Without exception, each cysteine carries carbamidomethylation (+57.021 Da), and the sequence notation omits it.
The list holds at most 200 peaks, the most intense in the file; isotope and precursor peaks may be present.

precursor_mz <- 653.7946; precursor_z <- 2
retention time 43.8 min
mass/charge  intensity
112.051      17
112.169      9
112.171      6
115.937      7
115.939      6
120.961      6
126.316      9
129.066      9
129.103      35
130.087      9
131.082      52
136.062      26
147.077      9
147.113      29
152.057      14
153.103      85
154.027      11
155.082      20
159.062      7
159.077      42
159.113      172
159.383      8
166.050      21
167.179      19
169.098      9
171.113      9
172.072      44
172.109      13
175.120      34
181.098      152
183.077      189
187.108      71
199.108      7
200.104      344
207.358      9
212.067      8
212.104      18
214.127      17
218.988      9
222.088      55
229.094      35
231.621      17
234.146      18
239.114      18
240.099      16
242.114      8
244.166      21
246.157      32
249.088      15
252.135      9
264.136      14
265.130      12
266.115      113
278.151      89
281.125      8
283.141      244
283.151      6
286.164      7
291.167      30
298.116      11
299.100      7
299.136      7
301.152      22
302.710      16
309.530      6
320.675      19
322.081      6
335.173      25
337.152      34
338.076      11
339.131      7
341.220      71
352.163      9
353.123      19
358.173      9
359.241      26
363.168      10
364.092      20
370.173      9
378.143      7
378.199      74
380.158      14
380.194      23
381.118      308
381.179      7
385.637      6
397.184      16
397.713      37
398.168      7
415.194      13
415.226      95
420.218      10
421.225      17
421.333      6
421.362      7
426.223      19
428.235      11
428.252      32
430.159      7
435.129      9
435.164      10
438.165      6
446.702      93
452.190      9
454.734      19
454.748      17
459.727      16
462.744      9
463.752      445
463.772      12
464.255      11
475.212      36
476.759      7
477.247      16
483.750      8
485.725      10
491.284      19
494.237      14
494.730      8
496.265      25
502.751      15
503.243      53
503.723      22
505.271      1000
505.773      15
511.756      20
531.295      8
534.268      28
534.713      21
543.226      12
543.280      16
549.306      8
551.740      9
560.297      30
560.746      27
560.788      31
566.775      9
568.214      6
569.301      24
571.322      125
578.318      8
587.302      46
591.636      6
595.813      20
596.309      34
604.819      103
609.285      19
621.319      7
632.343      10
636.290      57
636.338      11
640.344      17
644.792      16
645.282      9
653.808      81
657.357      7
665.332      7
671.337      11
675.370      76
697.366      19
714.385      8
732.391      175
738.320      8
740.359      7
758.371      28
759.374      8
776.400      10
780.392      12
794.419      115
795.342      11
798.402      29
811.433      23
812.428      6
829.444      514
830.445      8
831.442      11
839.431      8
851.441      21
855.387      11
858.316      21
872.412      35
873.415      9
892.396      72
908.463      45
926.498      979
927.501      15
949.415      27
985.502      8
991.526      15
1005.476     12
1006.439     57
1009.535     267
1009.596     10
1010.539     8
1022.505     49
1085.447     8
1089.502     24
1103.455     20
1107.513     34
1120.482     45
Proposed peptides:
#1 SVNGGPGS[Phospho]PDLAR, 0.99
Chemical formula: C50H84N17O22P
Precursor error: +2.4 ppm
Matched intensity: 18%
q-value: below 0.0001
From protein: Protocadherin-7 (PCDH7, O60245)
Protein positions: 982-994
Species: Homo sapiens
Precursor neutral mass: 1305.575 Da
Order taken from the database: S1-V2, P9-D10
Labelled peaks: 175.120 [y1]; 246.157 [y2]; 359.241 [y3]; 571.322 [y5]; 738.320 [y6]; 795.342 [y7]; 892.396 [y8]; 446.702 [y8++]; 949.415 [y9]; 475.212 [y9++]; 1006.439 [y10]; 503.723 [y10++]; 1120.482 [y11]; 560.746 [y11++]; 187.108 [b2]; 301.152 [b3]; 358.173 [b4]; 415.194 [b5]; 640.344 [y6-H3PO4]; 320.675 [y6-H3PO4++]; 697.366 [y7-H3PO4]; 794.419 [y8-H3PO4]; 397.713 [y8-H3PO4++]; 851.441 [y9-H3PO4]; 426.223 [y9-H3PO4++]; 908.463 [y10-H3PO4]; 454.734 [y10-H3PO4++]; 1022.505 [y11-H3PO4]; 1103.455 [y11-NH3]; 511.756 [y11-H3PO4++]; 551.740 [y11-H2O++]; 169.098 [b2-H2O]; 283.141 [b3-H2O]; 397.184 [b5-H2O]; 494.237 [b6-H2O]; 159.113 [a2]; 644.792 [precursor-H2O++]; 645.282 [precursor-NH3++]

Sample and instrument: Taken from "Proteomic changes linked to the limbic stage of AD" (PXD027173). Derived from Homo sapiens. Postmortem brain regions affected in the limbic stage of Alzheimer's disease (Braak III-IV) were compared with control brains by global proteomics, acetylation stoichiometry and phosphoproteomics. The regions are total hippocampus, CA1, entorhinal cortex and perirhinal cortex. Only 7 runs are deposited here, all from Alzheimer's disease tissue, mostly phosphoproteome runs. Proteolysis was carried out with trypsin. Note that the data were acquired on Q Exactive HF with HCD fragmentation.